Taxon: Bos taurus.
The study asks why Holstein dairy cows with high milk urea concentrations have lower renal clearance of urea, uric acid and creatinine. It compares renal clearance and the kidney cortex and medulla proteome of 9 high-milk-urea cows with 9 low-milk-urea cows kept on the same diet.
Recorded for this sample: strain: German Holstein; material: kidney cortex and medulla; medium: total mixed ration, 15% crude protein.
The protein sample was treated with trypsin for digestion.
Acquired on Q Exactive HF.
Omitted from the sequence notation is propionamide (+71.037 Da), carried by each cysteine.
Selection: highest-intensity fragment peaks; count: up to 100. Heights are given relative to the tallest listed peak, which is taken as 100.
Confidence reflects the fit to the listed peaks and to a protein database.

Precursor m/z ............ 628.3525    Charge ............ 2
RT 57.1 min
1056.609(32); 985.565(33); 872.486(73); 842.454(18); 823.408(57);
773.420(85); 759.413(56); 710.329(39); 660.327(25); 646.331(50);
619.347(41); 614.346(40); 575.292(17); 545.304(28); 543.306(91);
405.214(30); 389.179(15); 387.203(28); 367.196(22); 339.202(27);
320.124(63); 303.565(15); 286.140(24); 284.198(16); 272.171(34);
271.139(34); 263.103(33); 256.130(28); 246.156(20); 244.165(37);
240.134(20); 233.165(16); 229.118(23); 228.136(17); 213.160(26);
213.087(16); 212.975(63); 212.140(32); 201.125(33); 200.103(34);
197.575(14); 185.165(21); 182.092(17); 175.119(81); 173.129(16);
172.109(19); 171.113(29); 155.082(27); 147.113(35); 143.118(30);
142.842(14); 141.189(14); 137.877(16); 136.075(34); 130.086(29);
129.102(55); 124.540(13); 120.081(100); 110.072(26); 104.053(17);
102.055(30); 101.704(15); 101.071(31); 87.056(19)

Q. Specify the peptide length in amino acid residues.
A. Its length is 12 residues.

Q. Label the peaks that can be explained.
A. 101.071 [a1], 102.055 [Imm-E], 172.109 [a2], 175.119 [y1], 182.092 [b2-H2O], 200.103 [b2], 246.156 [y2], 271.139 [b3], 284.198 [int(ALV)], 286.140 [int(LDG)], 367.196 [b4-NH3], 545.304 [y5], 619.347 [precursor-H2O(2+)], 660.327 [y6], 773.420 [y7], 872.486 [y8], 985.565 [y9], 1056.609 [y10]

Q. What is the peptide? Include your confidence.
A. QAALVLDGLEAR
Assignment confidence: 0.99

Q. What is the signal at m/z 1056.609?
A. The annotation at m/z 1056.609 is y10, which stands for the last 10 residues (ALVLDGLEAR), charge 1+.

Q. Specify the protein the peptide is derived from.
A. Formimidoyltransferase-cyclodeaminase (FTCD, A0A3Q1MBB6), residues 612 to 623.